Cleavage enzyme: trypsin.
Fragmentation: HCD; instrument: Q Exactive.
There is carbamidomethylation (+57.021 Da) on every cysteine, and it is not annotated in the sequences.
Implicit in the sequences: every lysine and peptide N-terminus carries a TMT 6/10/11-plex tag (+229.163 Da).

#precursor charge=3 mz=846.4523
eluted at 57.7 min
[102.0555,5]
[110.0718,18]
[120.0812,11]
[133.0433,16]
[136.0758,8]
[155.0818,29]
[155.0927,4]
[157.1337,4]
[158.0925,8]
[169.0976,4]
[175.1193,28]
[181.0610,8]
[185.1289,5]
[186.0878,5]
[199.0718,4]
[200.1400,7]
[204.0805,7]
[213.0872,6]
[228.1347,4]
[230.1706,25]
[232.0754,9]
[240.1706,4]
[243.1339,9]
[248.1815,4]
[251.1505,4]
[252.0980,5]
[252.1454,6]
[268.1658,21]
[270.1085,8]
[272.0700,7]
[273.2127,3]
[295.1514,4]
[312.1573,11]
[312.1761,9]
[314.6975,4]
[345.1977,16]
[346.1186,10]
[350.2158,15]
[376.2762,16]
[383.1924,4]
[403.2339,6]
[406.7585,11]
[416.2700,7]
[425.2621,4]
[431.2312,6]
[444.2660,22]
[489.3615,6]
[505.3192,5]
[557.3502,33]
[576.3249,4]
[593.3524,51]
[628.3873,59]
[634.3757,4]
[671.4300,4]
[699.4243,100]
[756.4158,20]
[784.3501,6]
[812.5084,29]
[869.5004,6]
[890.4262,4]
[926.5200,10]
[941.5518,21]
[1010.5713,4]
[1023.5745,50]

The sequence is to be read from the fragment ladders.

The 3+ precursor ion, m/z 846.4523, has neutral mass 2536.335 Da.

The y ions, taken from the C-terminus, build up from water plus a proton (19.018):
y1 175.1193: +156.1015 = R
y2 312.1761: +137.0568 = H
y3 425.2621: +113.0860 = L/I
y5 593.3524: +168.0903 = tentatively A + P, order unknown
y6 756.4158: +163.0634 = Y
y7 869.5004: +113.0846 = L/I
y8 926.5200: +57.0196 = G
y9 1023.5745: +97.0545 = P
Taking the last y ion from MH+ leaves 1513.77 = a gap, not read here

b ladder from the N-terminus, baseline proton = 1.007:
b1 345.1977: +344.1904 = D with the terminal +229.16
b2 444.2660: +99.0683 = V
b3 557.3502: +113.0842 = L/I
b4 628.3873: +71.0371 = A
b5 699.4243: +71.0370 = A
b6 812.5084: +113.0841 = L/I
b7 941.5518: +129.0434 = E

Joining the ladders at b 941.5518 and y 1023.5745: 573.22 = a gap, not read here

Reading, N- to C-terminus: DVLAALE<gap 573.22>PGLY<gap 168.0903>LHR (unresolved stretches are given as masses). L = Leu or Ile.

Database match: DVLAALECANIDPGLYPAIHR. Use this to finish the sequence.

C(cam)ANID accounts for the 573.22 gap (calc. 573.222).
PA accounts for the 168.0903 gap (calc. 168.090).
The whole peptide comes to 2536.331 Da, against 2536.335 measured.

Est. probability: 99%
Peak labels:
102.06,immonium E
110.07,immonium H
133.04,immonium C(cam)
136.08,immonium Y
155.08,int. PG
157.13,int. LA-CO
158.09,y1-NH3
169.10,int. PA
175.12,y1
185.13,int. LA
186.09,int. AN
200.14,int. NI-CO
204.08,int. CA-CO
213.09,int. DP
228.13,int. NI
230.17,whole tag
232.08,int. CA
243.13,int. LE
251.15,int. IH
268.17,int. PGL
270.11,int. DPG
295.15,y2-NH3
312.18,y2
345.20,b1
346.12,int. CAN
383.19,int. IDPG
416.27,a2
425.26,y3
431.23,int. PGLY
444.27,b2
557.35,b3
576.32,y5-NH3
593.35,y5
628.39,b4
671.43,a5
699.42,b5
756.42,y6
812.51,b6
869.50,y7
926.52,y8
941.55,b7
1023.57,y9